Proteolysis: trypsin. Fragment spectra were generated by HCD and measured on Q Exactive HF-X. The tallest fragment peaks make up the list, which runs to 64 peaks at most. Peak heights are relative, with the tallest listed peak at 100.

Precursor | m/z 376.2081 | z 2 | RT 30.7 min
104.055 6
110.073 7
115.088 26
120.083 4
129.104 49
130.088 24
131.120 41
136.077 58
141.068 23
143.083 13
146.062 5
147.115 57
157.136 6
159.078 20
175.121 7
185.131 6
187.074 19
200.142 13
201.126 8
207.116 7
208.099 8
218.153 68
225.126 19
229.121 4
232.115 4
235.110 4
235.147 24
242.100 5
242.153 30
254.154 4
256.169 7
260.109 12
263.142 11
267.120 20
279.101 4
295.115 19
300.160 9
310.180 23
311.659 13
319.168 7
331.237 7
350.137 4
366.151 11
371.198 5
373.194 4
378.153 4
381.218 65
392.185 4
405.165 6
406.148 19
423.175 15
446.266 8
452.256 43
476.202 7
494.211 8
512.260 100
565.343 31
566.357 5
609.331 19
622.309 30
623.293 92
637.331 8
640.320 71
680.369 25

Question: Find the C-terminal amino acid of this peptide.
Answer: Lysine, written K.

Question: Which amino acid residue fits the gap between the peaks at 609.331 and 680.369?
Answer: The peaks are 71.038 apart, matching alanine (A) with residue mass 71.037.

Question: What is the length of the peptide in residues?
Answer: Peptide length = 7 residues.

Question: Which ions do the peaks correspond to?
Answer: y1 +K 147.12, y2 +A 218.15, y3 +I 331.24, y4 +D 446.27, y5 +Y 609.33, y6 +A 680.37, b2 +AA 143.08, y1-18 129.10, y1-17 130.09, y2-18 200.14, y2-17 201.13, a2 115.09, int. AYD 350.14, int. YDI 392.19, imm(Y) 136.08

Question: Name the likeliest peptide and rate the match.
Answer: AAYDIAK
Probability: 98%
Likely interfering peptide: ADIAAYK (2+, m/z 376.21): b2 187.07, b3 300.16, y2 310.18, b4 371.20, y3 381.22, y4 452.26, y5 565.34